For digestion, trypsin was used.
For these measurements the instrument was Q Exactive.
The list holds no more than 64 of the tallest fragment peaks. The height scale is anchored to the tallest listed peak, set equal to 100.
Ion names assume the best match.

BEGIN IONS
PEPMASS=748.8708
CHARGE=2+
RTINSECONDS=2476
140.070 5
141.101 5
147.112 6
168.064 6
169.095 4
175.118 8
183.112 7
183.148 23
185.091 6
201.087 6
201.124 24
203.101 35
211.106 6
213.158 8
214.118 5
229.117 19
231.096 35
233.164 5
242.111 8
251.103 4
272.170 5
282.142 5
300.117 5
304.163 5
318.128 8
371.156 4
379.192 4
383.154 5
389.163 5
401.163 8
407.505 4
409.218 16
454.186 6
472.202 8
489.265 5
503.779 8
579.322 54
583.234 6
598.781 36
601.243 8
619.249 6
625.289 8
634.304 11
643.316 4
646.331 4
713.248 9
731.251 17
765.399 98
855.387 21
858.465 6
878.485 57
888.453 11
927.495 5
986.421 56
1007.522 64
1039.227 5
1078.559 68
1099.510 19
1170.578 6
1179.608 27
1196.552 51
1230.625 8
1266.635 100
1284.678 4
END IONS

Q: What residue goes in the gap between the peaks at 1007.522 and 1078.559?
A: The spacing of 71.037 matches alanine (A), whose residue mass is 71.037.

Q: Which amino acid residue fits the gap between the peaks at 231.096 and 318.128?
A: For a gap of 87.032, the match is serine (S), with residue mass 87.032.

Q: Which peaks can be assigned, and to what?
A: 175.118 [y1]; 409.218 [y3]; 579.322 [y5]; 765.399 [y6]; 878.485 [y7]; 1007.522 [y8]; 1078.559 [y9]; 1179.608 [y10]; 1266.635 [y11]; 231.096 [b2]; 318.128 [b3]; 619.249 [b6]; 300.117 [b3-H2O]; 401.163 [b4-H2O]; 472.202 [b5-H2O]; 601.243 [b6-H2O]; 203.101 [a2]; 201.087 [AE internal]; 389.163 [ESTA internal]

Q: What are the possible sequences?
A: TESTAEIWGLYAR
Est. probability: 0.99
Competing matches: -

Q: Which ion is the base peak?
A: At m/z 1266.635 the ion is y11, which denotes the last 11 residues (STAEIWGLYAR), charge 1+.

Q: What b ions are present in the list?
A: b2, b3 and b6.

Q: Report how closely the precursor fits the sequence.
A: Referenced to the computed m/z of 748.8726, the error is -2.4 ppm.